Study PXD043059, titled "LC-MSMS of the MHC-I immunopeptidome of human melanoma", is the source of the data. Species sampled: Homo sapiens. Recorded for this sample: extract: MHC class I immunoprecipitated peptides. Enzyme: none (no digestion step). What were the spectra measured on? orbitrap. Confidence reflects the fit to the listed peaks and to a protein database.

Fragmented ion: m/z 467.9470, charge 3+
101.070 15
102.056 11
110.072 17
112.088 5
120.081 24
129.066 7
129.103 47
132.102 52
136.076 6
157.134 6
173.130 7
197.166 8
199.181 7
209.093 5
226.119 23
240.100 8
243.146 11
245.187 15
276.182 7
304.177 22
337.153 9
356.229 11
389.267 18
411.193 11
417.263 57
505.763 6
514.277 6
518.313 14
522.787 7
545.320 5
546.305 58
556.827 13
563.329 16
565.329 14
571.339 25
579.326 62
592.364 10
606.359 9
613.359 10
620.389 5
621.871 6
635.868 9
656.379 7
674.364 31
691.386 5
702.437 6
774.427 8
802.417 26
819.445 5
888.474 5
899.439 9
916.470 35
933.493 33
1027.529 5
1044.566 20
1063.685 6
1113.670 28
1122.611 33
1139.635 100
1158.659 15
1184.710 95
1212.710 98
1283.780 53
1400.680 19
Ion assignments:
ion	m/z
y1 +L	132.102
y2 +L	245.187
b2 +RF	304.177
b3 +L	417.263
b4 +E	546.305
b5 +Q	674.364
b6 +Q	802.417
b7 +N	916.470
b8 +K	1044.566
b8^2+	522.787
b9^2+ +I	579.326
b10^2+ +L	635.868
b7-NH3	899.439
b8-NH3	1027.529
b9-H2O	1139.635
a2	276.182
a3	389.267
a4	518.313
a6	774.427
a7	888.474
int. NK	243.146
int. NKI	356.229
Imm-Q	101.070
Imm-E	102.056
Imm-R-NH3	112.088
Imm-F	120.081
Peptide: RFLEQQNKILL
Probability: 99%
PTMs: none | Elemental formula: C64H108N18O17 | Monoisotopic mass: 1400.8140 Da | Precursor error: +3.7 ppm | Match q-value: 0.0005 | Protein: Vimentin (VIM, P08670) | Position in protein: 122-132 | Taxon: Homo sapiens | Order not fixed by the main ion series: R1-F2